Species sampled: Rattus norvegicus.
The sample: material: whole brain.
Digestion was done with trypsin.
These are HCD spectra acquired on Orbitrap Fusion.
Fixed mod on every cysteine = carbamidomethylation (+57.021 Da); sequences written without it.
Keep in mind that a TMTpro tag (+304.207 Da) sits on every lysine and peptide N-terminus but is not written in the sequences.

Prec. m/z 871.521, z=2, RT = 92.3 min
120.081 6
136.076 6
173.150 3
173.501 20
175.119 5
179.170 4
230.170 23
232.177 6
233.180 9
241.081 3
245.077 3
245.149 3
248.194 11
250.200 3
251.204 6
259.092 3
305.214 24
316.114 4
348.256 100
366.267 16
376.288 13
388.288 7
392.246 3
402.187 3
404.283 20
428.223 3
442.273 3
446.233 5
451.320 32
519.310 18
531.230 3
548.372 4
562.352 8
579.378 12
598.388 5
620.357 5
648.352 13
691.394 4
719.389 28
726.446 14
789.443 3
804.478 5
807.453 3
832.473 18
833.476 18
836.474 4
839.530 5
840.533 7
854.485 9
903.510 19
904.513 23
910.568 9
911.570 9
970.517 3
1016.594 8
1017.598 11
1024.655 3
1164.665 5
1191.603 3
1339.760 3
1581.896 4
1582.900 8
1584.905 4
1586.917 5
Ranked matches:
#1 VDEAIALFQK 0.99
Order not fixed by the main ion series: none
Ion assignments: {"451.320": "y1", "579.378": "y2", "726.446": "y3", "839.530": "y4", "910.568": "y5", "404.283": "b1", "519.310": "b2", "648.352": "b3", "719.389": "b4", "832.473": "b5", "903.510": "b6", "1016.594": "b7", "562.352": "y2-NH3", "376.288": "a1", "620.357": "a3", "691.394": "a4", "804.478": "a5", "316.114": "DEA internal", "120.081": "imm F", "305.214": "tag ion", "833.476": "b5+i", "911.570": "y5+i"}